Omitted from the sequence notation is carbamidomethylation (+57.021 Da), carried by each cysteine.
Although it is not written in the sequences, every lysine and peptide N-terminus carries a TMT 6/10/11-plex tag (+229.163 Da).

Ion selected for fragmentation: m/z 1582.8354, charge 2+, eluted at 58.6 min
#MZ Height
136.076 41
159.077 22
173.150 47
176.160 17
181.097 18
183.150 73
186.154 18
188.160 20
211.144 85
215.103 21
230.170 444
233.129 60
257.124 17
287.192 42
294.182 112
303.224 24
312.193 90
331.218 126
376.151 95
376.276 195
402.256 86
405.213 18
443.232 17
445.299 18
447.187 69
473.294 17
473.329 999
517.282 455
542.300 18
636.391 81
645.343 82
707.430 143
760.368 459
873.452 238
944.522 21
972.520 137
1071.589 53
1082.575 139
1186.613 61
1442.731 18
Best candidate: TADQDLVVDAGQPLTMVVPYDAYPK
Probability: 99%
PTMs: only the fixed ones; Monoisotopic mass: 3163.6517 Da; Intensity explained: 94%; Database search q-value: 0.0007; Protein match: Titin (Ttn, A2ASS6); Protein positions: 14793-14817; Residues whose order the peaks leave open: A10-Q12, P13-V18, P19-D21
Interpreted peaks: {"y(2)": 473.33, "b(5)": 760.37, "b(3)": 517.28, "intact tag": 230.17, "b(6)": 873.45, "y(1)": 376.28, "y(4)": 707.43, "y(7)": 1082.58, "b(7)": 972.52, "b(1)": 331.22, "int PLT-H2O": 294.18, "int PYD": 376.15, "int PLT": 312.19, "b(2)": 402.26, "int PL": 211.14, "b(4)": 645.34, "y(3)": 636.39, "int PL-CO": 183.15, "int PYDA": 447.19, "b(9)": 1186.61, "b(8)": 1071.59, "imm Y": 136.08, "a(1)": 303.22, "int VD": 215.10, "a(7)": 944.52, "b(12)": 1442.73, "int PLTMV": 542.30, "int PLTM": 443.23, "int AGQ": 257.12}

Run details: Sample origin: Mus musculus. Sample conditions: strain: C57BL/6 background; material: tibialis anterior muscle; health: mixed: healthy and Duchenne muscular dystrophy models; time: 80 weeks of age; multiplexed genotypes: wild type, mdx, mdx52 (3 mice each); fraction: IEF fraction 07. Digest: trypsin. Mass spectrometer Q Exactive, fragmentation HCD.